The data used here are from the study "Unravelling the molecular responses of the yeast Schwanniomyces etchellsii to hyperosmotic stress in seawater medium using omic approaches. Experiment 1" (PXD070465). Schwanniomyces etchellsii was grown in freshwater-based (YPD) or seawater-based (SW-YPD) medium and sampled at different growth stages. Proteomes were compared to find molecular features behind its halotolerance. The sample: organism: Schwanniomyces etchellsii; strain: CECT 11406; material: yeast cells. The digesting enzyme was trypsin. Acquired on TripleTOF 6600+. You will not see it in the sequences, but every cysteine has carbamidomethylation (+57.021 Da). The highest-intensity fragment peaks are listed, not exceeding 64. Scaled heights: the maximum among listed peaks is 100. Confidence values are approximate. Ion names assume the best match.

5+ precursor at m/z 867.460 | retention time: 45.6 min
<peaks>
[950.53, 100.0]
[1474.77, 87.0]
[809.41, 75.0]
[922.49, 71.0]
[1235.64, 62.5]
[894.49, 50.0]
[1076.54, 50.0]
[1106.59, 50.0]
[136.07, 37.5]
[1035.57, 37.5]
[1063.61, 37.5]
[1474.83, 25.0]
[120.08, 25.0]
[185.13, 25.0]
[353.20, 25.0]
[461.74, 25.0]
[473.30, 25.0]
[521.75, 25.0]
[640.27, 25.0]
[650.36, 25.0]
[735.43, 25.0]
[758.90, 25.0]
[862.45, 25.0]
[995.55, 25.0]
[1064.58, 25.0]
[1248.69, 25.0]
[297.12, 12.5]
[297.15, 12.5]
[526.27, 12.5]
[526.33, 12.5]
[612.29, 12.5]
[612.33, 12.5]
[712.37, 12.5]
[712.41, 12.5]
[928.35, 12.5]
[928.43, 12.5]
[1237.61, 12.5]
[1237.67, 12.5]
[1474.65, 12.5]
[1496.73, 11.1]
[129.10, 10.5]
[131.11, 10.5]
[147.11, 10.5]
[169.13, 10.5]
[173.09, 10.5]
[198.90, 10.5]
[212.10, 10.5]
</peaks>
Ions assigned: [(473.30, "y4+"), (950.53, "y9+"), (1063.61, "y10+"), (1248.69, "y12+"), (1474.77, "y14+"), (809.41, "b7+"), (922.49, "b8+"), (461.74, "b8++"), (1035.57, "b9+"), (1106.59, "b10+"), (1235.64, "b11+"), (758.90, "b14++"), (129.10, "y1-H2O+"), (353.20, "y6-H2O++"), (894.49, "a8+"), (120.08, "immonium F"), (136.07, "immonium Y")]
Hits:
  RVTYASMLLAEPAIQEPVFLVEIQCPENAIGGIYSVLNK | probable, 90%
Modified residues: only the fixed ones
Elemental formula: C196H314N48O58S2
Bonds covered: 11 of 38
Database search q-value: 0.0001
Measured neutral mass: 4332.264 Da